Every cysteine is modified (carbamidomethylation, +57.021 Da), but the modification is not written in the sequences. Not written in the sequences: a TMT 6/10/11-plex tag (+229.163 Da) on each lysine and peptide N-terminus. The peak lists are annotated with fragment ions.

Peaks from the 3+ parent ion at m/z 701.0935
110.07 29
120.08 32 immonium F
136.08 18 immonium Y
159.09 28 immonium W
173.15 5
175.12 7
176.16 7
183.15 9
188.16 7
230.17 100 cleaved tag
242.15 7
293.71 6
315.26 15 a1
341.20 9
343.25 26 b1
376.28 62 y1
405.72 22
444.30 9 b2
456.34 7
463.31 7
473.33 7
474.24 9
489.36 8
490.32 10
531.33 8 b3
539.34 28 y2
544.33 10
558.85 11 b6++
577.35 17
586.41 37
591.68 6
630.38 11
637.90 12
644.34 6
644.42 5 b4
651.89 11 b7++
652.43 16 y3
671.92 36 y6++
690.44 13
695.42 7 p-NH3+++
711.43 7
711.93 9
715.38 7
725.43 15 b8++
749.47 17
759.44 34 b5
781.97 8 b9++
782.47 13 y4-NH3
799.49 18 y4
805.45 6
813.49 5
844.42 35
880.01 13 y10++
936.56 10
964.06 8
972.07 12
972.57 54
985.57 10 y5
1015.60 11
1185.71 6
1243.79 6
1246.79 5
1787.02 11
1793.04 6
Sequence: LTSIDKWFLYK
Reliability: high, 99%
Competing matches: n/a
Mods: only the fixed ones; Chemical formula: C94[13C]12H164N17[15N]3O23; Theoretical neutral mass: 2100.2592 Da; Precursor mass error: -0.2 ppm; Intensity explained: 52%; Backbone bonds with an ion: 10 of 10; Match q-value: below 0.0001; Source protein: Carbamoyl-phosphate synthase [ammonia], mitochondrial (Cps1, Q8C196); Residues: 870-880; Protein's organism: Mus musculus

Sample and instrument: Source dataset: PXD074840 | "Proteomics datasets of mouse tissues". The biological source of the sample is Mus musculus. Tissue-resolved proteome and N-glycoproteome atlas of adult male and female C57BL/6N mice across many tissues. Each tissue was analysed as a TMT 11-plex set of five males and five females plus a pooled reference. The sample: strain: C57BL/6N; sex: male and female mixed in TMT set. Cleavage enzyme: trypsin. The spectra come from Orbitrap Exploris 240, and fragmentation was by HCD.